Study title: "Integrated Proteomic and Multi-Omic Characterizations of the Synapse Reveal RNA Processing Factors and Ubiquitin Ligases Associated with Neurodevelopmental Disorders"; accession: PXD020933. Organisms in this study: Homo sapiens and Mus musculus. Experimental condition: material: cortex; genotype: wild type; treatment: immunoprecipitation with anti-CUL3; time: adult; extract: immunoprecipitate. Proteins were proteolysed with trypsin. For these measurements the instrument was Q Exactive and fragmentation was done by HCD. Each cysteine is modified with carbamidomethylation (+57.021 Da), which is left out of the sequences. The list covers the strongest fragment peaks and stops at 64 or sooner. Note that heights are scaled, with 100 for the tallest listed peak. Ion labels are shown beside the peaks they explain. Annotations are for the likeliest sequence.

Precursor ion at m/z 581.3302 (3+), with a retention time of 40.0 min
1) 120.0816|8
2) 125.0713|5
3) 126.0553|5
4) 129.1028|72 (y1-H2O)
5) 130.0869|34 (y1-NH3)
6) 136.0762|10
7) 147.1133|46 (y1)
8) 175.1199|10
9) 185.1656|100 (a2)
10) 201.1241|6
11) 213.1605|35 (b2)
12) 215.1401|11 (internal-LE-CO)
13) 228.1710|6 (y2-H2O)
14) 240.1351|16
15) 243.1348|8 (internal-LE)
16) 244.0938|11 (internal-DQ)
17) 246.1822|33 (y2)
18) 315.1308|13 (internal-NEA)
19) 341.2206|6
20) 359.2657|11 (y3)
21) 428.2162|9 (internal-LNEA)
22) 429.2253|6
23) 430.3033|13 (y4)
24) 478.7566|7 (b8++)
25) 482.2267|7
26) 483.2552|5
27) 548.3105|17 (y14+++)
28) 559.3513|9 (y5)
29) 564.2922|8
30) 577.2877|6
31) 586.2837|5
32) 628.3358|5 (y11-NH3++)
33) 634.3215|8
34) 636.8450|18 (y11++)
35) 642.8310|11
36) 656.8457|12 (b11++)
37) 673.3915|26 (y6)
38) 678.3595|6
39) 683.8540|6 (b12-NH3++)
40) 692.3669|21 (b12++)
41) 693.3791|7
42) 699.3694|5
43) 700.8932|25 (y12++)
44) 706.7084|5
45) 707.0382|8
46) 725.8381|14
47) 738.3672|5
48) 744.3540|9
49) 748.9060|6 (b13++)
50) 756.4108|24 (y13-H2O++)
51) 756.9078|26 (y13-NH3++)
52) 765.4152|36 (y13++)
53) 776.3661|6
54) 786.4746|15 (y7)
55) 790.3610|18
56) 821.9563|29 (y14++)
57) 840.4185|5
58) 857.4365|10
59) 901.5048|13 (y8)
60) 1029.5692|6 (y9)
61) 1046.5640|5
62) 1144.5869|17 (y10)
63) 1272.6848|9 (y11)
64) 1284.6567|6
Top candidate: VLEKKDQDLNEALVK - very high, 99%
Modifications: none
Elemental formula: C76H132N20O26
Calculated monoisotopic mass: 1740.9622 Da
Precursor error: +3.8 ppm
Share of listed intensity explained: 76%
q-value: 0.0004
Measured neutral mass: 1740.969 Da
Order not fixed by the main ion series: none